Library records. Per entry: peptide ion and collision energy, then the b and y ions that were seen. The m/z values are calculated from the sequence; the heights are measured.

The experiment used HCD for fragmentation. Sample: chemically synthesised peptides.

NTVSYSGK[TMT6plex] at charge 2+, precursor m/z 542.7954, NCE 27
- (216.098,0.440) "b2"
- (315.166,0.260) "b3"
- (342.200,0.040) "y4(2+)"
- (376.276,0.090) "y1"
- (402.198,0.130) "b4"
- (433.297,0.360) "y2"
- (435.250,0.040) "y6(2+)"
- (520.329,0.790) "y3"
- (683.393,0.370) "y4"
- (770.425,1.000) "y5"
- (869.493,0.230) "y6"

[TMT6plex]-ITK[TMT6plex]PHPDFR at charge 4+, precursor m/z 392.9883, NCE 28
- (175.119,0.050) "y1"
- (267.637,0.990) "y4(2+)"
- (322.187,0.260) "y2"
- (336.167,0.010) "y5(2+)"
- (343.254,0.030) "b1"
- (345.895,0.090) "b5(3+)"
- (384.693,0.020) "y6(2+)"
- (401.284,1.000) "b3(2+)"
- (409.566,0.010) "y8(3+)"
- (416.589,0.050) "b7(3+)"
- (437.214,0.240) "y3"
- (449.810,0.150) "b4(2+)"
- (465.611,0.010) "b8(3+)"
- (518.339,0.600) "b5(2+)"
- (534.267,0.290) "y4"
- (671.326,0.010) "y5"

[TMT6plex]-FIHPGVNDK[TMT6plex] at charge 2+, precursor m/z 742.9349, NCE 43
- (376.276,0.520) "y1"
- (377.239,1.000) "b1"
- (429.748,0.040) "y6(2+)"
- (490.323,0.580) "b2"
- (605.346,0.150) "y3"
- (627.382,0.230) "b3"
- (704.414,0.050) "y4"
- (761.435,0.120) "y5"
- (858.488,0.570) "y6"
- (995.547,0.040) "y7"

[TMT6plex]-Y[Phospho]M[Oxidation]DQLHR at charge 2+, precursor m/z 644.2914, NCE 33
- (175.119,0.880) "y1"
- (312.178,0.250) "y2"
- (425.262,0.120) "y3"
- (473.200,0.070) "b1"
- (553.320,1.000) "y4"
- (557.236,0.060) "b6(2+)"
- (668.347,0.040) "y5"
- (735.262,0.500) "b3"
- (815.383,0.020) "y6"
- (863.321,0.070) "b4"
- (976.405,0.140) "b5"
- (1113.464,0.150) "b6"

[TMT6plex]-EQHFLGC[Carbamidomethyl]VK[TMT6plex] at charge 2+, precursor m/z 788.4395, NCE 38
- (359.213,0.510) "b1"
- (376.276,1.000) "y1"
- (475.344,0.200) "y2"
- (487.271,0.520) "b2"
- (624.330,0.490) "b3"
- (635.375,0.180) "y3"
- (692.396,0.550) "y4"
- (771.399,0.420) "b4"
- (805.480,0.410) "y5"
- (884.483,0.170) "b5"
- (941.504,0.110) "b6"
- (952.549,0.350) "y6"
- (1089.608,0.120) "y7"

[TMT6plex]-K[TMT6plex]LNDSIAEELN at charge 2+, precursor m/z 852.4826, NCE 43
- (133.061,0.174) "y1"
- (246.145,0.058) "y2"
- (508.811,1.000) "b5(2+)"
- (565.353,0.406) "b6(2+)"
- (587.428,0.159) "b1"
- (600.871,0.362) "b7(2+)"
- (665.393,0.159) "b8(2+)"
- (729.914,0.029) "b9(2+)"
- (814.555,0.043) "b3"
- (929.582,0.217) "b4"
- (1016.614,0.116) "b5"
- (1129.698,0.043) "b6"
- (1200.735,0.029) "b7"
- (1329.778,0.014) "b8"

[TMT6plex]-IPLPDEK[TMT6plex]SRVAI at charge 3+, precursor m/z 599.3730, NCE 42
- (132.102,0.040) "y1"
- (203.139,0.040) "y2"
- (343.254,1.000) "b1"
- (440.307,0.060) "b2"
- (451.803,0.070) "y6(2+)"
- (458.309,0.020) "y4"
- (516.324,0.320) "y7(2+)"
- (545.341,0.030) "y5"
- (553.391,0.190) "b3"
- (573.838,0.020) "y8(2+)"
- (622.364,0.320) "y9(2+)"
- (626.389,0.030) "b7(2+)"
- (669.905,0.020) "b8(2+)"
- (678.906,0.070) "y10(2+)"
- (727.432,0.380) "y11(2+)"
- (765.471,0.060) "b5"
- (902.598,0.010) "y6"
- (1031.641,0.030) "y7"
- (1146.668,0.010) "y8"
- (1243.721,0.120) "y9"
- (1356.805,0.010) "y10"
- (1453.858,0.020) "y11"

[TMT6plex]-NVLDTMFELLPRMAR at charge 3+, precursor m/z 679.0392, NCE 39
- (175.119,0.560) "y1"
- (189.102,0.050) "y3(2+)"
- (246.156,0.060) "y2"
- (315.679,0.170) "y5(2+)"
- (344.213,0.460) "b1"
- (372.221,0.060) "y6(2+)"
- (377.197,0.130) "y3"
- (428.763,0.400) "y7(2+)"
- (443.282,0.500) "b2"
- (493.284,0.040) "y8(2+)"
- (533.298,0.020) "y4"
- (556.366,0.260) "b3"
- (566.818,0.080) "y9(2+)"
- (630.350,0.260) "y5"
- (632.339,0.080) "y10(2+)"
- (671.393,1.000) "b4"
- (682.862,0.560) "y11(2+)"
- (740.376,0.080) "y12(2+)"
- (743.435,0.090) "y6"
- (772.440,0.740) "b5"
- (796.918,0.120) "y13(2+)"
- (829.961,0.050) "b12(2+)"
- (846.452,0.100) "y14(2+)"
- (856.519,0.090) "y7"
- (895.481,0.050) "b13(2+)"
- (903.481,0.600) "b6"
- (930.999,0.090) "b14(2+)"
- (985.561,0.060) "y8"
- (1050.549,0.140) "b7"
- (1132.630,0.070) "y9"
- (1179.592,0.250) "b8"
- (1263.670,0.030) "y10"
- (1292.676,0.040) "b9"
- (1364.718,0.030) "y11"
- (1405.760,0.010) "b10"
- (1479.745,0.030) "y12"
- (1592.829,0.010) "y13"

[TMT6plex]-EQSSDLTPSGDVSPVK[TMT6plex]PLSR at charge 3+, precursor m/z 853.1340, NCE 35
- (175.119,0.130) "y1"
- (262.151,0.030) "y2"
- (359.213,0.180) "b1"
- (415.276,0.030) "y5(2+)"
- (472.288,0.270) "y4"
- (487.271,0.150) "b2"
- (513.337,0.240) "y7(2+)"
- (556.853,0.140) "y8(2+)"
- (574.303,0.090) "b3"
- (606.387,0.350) "y9(2+)"
- (661.335,0.070) "b4"
- (663.901,0.010) "y10(2+)"
- (692.411,0.030) "y11(2+)"
- (735.927,0.030) "y12(2+)"
- (776.362,1.000) "b5"
- (784.454,0.270) "y13(2+)"
- (829.546,0.060) "y5"
- (834.978,0.040) "y14(2+)"
- (889.446,0.390) "b6"
- (891.520,0.050) "y15(2+)"
- (928.614,0.040) "y6"
- (990.494,0.460) "b7"
- (1025.667,0.360) "y7"
- (1036.065,0.020) "y18(2+)"
- (1043.557,0.020) "b16(2+)"
- (1112.699,0.250) "y8"
- (1174.579,0.020) "b9"
- (1192.141,0.040) "b19(2+)"
- (1211.767,0.130) "y9"
- (1326.794,0.030) "y10"
- (1346.627,0.170) "b11"
- (1383.816,0.070) "y11"
- (1445.696,0.020) "b12"
- (1470.848,0.090) "y12"
- (1532.728,0.020) "b13"
- (1567.901,0.330) "y13"
- (1668.948,0.030) "y14"